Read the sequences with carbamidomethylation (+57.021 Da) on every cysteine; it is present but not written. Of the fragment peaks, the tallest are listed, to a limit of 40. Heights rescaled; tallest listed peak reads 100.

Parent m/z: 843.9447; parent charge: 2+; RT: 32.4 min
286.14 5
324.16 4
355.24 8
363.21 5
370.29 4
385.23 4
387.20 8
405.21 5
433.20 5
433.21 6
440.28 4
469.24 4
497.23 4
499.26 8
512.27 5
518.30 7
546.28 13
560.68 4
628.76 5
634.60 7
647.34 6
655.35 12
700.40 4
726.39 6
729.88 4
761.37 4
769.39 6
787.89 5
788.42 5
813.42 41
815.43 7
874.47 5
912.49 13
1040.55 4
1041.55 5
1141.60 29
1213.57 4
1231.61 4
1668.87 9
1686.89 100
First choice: LDGFITQVSAGVNHTK
Reliability: 99%
Mods: none | Molecular formula: C74H119N21O24 | Theoretical neutral mass: 1685.8737 Da | Mass error: +0.7 ppm | Intensity explained: 63% | Backbone bonds with an ion: 10 of 15 | Protein: TonB-dependent receptor (CCNA_01830, A0A0H3CAE7) | Organism: Caulobacter vibrioides
Explained peaks: prec = 1686.89; y8 = 813.42; y11 = 1141.60; y9 = 912.49; y6 = 655.35; y4 = 499.26; b6 = 647.34; b4 = 433.21; y7 = 726.39; b3 = 286.14; b8 = 874.47; y10-NH3^2 = 512.27; y10 = 1040.55; y14^2 = 729.88

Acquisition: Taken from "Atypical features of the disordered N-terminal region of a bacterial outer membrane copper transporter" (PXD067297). Material from Caulobacter vibrioides NA1000 was analysed. Experimental condition: strain: NA1000; medium: PYE. The peptides come from proteins digested with trypsin. Analysis was carried out on timsTOF Pro.